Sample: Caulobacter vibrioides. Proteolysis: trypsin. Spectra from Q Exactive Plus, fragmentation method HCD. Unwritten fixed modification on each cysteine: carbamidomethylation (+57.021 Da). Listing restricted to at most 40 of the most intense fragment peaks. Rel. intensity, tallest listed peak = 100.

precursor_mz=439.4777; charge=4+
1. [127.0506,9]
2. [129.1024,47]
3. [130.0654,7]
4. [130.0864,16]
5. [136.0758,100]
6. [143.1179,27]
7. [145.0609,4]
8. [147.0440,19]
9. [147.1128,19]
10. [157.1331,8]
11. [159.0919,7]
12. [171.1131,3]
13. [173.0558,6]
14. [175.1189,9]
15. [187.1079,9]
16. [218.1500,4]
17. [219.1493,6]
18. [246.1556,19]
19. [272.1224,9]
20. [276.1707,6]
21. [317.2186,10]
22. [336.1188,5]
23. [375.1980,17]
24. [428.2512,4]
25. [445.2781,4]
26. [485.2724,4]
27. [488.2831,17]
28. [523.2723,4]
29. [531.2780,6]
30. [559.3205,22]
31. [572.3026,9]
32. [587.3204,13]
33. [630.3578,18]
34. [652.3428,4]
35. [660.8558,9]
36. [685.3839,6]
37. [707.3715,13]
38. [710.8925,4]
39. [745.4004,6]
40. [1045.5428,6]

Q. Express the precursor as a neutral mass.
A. Take the m/z, subtract 1.00728, multiply what remains by 4, and you get 1753.882 Da.

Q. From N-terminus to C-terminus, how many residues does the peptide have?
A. Number of residues: 15.

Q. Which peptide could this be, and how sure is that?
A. YGDVFKGDKNWQGIK (very high, 98%)

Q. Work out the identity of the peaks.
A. 129.10 -> y1-H2O+; 130.09 -> y1-NH3+; 136.08 -> Imm-Y; 143.12 -> int. GI-CO; 145.06 -> int. GD-CO; 147.11 -> y1+; 159.09 -> Imm-W; 171.11 -> int. GI; 173.06 -> int. GD; 272.12 -> int. GDV; 276.17 -> int. FK; 317.22 -> y3+; 336.12 -> b3+; 428.25 -> y4-NH3+; 445.28 -> y4+; 523.27 -> y9++; 531.28 -> y14+++; 587.32 -> y10++; 652.34 -> y11-NH3++; 660.86 -> y11++; 745.40 -> y6+; 1045.54 -> y9+
Looks chimeric with: VTKGDALAALEAR [z=3] - 175.12 -> y1+; 246.16 -> y2+; 375.20 -> y3+; 488.28 -> y4+; 559.32 -> y5+; 572.30 -> b6+; 630.36 -> y6+; 685.38 -> b7+